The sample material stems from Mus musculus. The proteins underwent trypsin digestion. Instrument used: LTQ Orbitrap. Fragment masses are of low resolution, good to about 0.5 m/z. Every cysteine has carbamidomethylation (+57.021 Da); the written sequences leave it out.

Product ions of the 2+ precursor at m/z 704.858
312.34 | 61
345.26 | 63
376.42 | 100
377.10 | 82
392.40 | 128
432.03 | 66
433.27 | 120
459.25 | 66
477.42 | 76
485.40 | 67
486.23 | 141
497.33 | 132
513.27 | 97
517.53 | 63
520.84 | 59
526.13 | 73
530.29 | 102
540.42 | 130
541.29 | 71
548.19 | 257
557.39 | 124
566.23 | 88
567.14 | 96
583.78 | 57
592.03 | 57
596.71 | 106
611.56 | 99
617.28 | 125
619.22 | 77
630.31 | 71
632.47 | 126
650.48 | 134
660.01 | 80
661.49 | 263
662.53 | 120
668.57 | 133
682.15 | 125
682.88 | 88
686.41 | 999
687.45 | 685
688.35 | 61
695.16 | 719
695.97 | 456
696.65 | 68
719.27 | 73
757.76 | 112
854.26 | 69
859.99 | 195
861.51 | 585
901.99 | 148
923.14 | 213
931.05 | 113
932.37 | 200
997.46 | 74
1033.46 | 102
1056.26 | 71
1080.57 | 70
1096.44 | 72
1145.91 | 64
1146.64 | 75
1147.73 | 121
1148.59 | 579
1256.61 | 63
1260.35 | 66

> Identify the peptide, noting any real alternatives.
FLDTAFDLDAFK(+6) (prob. 99%)

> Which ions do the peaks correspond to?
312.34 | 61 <?>
345.26 | 63 <?>
376.42 | 100 <?>
377.10 | 82 <?>
392.40 | 128 <?>
432.03 | 66 <?>
433.27 | 120 <?>
459.25 | 66 <b4-H2O>
477.42 | 76 <?>
485.40 | 67 <?>
486.23 | 141 <y4>
497.33 | 132 <?>
513.27 | 97 <?>
517.53 | 63 <?>
520.84 | 59 <?>
526.13 | 73 <?>
530.29 | 102 <b5-H2O>
540.42 | 130 <?>
541.29 | 71 <?>
548.19 | 257 <b5>
557.39 | 124 <?>
566.23 | 88 <?>
567.14 | 96 <?>
583.78 | 57 <?>
592.03 | 57 <?>
596.71 | 106 <?>
611.56 | 99 <?>
617.28 | 125 <?>
619.22 | 77 <?>
630.31 | 71 <?>
632.47 | 126 <?>
650.48 | 134 <?>
660.01 | 80 <?>
661.49 | 263 <?>
662.53 | 120 <?>
668.57 | 133 <?>
682.15 | 125 <?>
682.88 | 88 <?>
686.41 | 999 <?>
687.45 | 685 <?>
688.35 | 61 <?>
695.16 | 719 <b6>
695.97 | 456 <?>
696.65 | 68 <?>
719.27 | 73 <?>
757.76 | 112 <?>
854.26 | 69 <?>
859.99 | 195 <?>
861.51 | 585 <y7>
901.99 | 148 <?>
923.14 | 213 <b8>
931.05 | 113 <?>
932.37 | 200 <y8>
997.46 | 74 <?>
1033.46 | 102 <y9>
1056.26 | 71 <?>
1080.57 | 70 <?>
1096.44 | 72 <?>
1145.91 | 64 <?>
1146.64 | 75 <?>
1147.73 | 121 <?>
1148.59 | 579 <y10>
1256.61 | 63 <b11>
1260.35 | 66 <?>

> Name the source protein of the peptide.
2-oxoglutarate dehydrogenase complex component E1 (Ogdh, Q60597), residues 1009 to 1020.

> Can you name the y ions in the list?
y4, y7, y8, y9 and y10.

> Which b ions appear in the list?
b5, b6, b8 and b11.

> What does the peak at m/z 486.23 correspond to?
The annotation at m/z 486.23 is y4, which stands for the last 4 residues (DAFK), charge 1+.